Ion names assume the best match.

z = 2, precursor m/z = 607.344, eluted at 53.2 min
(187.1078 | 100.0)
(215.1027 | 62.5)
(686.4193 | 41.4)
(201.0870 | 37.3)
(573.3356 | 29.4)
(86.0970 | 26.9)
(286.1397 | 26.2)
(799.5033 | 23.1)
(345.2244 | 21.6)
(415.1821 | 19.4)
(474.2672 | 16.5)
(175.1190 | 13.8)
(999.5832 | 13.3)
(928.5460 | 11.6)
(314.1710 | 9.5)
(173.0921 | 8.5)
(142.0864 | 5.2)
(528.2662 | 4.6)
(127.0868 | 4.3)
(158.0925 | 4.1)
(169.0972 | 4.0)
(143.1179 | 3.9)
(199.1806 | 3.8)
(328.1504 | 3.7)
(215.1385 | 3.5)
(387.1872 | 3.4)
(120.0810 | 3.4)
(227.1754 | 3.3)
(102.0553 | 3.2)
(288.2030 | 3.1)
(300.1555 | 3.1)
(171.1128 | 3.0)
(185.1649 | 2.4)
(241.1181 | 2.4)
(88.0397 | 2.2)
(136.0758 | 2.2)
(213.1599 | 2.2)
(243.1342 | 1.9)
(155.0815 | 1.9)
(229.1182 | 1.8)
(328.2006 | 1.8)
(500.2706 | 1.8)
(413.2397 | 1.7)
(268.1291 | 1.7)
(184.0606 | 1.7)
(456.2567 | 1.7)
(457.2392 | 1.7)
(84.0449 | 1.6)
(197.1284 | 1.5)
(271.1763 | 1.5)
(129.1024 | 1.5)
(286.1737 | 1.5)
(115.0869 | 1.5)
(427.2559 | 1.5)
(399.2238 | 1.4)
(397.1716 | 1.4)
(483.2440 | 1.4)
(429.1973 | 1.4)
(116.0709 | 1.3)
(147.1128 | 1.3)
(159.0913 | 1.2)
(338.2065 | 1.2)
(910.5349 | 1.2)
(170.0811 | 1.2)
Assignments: y1 175.12; y2 288.20; y3 345.22; y4 474.27; y5 573.34; y6 686.42; y7 799.50; y8 928.55; y9 999.58; b2 215.10; b3 286.14; b4 415.18; b5 528.27; y1-NH3 158.09; y2-NH3 271.18; y3-NH3 328.20; y4-H2O 456.26; y4-NH3 457.24; y8-H2O 910.53; b3-H2O 268.13; b4-H2O 397.17; a1 88.04; a2 187.11; a4 387.19; a5 500.27; internal VA-CO 143.12; internal VA 171.11; internal AE-CO 173.09; internal LV-CO 185.16; internal IL-CO 199.18; internal AE 201.09; internal LV 213.16; internal EI-CO 215.14; internal IL 227.18; internal VE 229.12; internal EI 243.13; internal VAE 300.16; internal AEI 314.17; internal LVEG 399.22; internal VAEI 413.24; internal AEIL 427.26; imm E-H2O 84.04; imm L/I 86.10; imm E 102.06
Hits:
  DVAEILVEGLR [almost certain, 99%]
Mods: none; Theoretical neutral mass: 1212.6714 Da; Explained intensity: 92%; Bonds covered: 9 of 10; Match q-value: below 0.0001; From protein: Glutamine--fructose-6-phosphate aminotransferase [isomerizing] (glmS, B6EN88); Residues: 12-22; Stretches of unproven order: D1-V2

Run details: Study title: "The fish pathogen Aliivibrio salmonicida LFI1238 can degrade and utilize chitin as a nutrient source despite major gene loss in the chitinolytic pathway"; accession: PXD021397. Sample origin: Aliivibrio salmonicida LFI1238. Sample conditions: strain: LFI1238; medium: minimal medium with 1% beta-chitin as sole carbon source; time: mid-exponential phase. The proteins had been digested by trypsin. The instrument was Q Exactive, and the fragmentation method was HCD.